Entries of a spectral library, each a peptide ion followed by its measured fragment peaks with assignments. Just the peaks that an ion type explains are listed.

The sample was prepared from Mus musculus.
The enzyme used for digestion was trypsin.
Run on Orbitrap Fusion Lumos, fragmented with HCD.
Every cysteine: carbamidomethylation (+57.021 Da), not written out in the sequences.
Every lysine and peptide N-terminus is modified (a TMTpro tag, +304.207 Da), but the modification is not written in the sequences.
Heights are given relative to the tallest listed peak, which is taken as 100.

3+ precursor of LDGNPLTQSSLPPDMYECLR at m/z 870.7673
136.076 8 imm(Y)
175.119 9 y(1)
305.214 16 cleaved tag
418.298 26 b(1)
448.234 7 y(3)
533.325 9 b(2)
590.344 8 b(3)
590.759 17 y(9)++
676.393 11 a(4)
704.389 100 b(4)
886.529 9 a(6)
914.528 14 b(6)
986.408 9 y(7)
1083.459 22 y(8)
1180.511 48 y(9)
ID confidence: 99%